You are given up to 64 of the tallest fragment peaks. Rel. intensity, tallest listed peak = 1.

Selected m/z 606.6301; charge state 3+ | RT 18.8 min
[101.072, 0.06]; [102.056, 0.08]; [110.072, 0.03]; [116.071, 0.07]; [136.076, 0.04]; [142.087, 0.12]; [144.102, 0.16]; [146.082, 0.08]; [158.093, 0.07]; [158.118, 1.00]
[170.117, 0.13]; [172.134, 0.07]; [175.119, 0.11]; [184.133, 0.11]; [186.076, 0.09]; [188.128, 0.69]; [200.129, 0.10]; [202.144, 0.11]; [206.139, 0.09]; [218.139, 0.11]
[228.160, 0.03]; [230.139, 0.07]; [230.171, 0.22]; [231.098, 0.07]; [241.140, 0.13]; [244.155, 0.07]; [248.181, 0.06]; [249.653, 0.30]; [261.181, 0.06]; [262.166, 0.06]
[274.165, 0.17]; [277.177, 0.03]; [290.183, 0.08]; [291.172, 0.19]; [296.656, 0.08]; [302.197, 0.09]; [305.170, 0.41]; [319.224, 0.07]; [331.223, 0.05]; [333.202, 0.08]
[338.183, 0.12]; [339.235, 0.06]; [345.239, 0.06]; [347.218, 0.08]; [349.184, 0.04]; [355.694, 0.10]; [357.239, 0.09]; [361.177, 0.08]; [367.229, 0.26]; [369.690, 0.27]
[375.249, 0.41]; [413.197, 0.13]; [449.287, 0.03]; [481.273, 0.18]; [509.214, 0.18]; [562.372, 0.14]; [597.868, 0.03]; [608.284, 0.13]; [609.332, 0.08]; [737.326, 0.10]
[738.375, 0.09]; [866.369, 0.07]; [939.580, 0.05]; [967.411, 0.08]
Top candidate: [+229.1629]-HNQELTEEVC[+57.0215]SSR (near certain, 99%)
PTMs: a TMT 6/10/11-plex tag on the N-terminus and carbamidomethylation on C10 | Monoisotopic mass: 1816.8577 Da | Mass error: +5.9 ppm | Cleavages seen: 11 of 12 | Organism: Mus musculus | Precursor neutral mass: 1816.868 Da | Residues the ladder does not order: none
Matched peaks:
101.072  imm(Q)
102.056  imm(E)
110.072  imm(H)
158.093  y1-NH3
175.119  y1
230.171  intact tag
241.140  b2²⁺
296.656  b3-NH3²⁺
305.170  b3²⁺
339.235  a1
349.184  y3
361.177  b4-NH3²⁺
367.229  b1
369.690  b4²⁺
481.273  b2
509.214  y4
608.284  y5
609.332  b3
737.326  y6
738.375  b4
866.369  y7
967.411  y8

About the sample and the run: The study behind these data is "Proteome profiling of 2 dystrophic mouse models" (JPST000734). The sample analysed here came from Mus musculus. Sample conditions: strain: C57BL/6 background; material: tibialis anterior muscle; health: mixed: healthy and Duchenne muscular dystrophy models; time: 80 weeks of age; multiplexed genotypes: wild type, mdx, mdx52 (3 mice each); fraction: IEF fraction 67. Proteins were proteolysed with trypsin. The peptide ions were fragmented by HCD; the mass spectrometer was Q Exactive.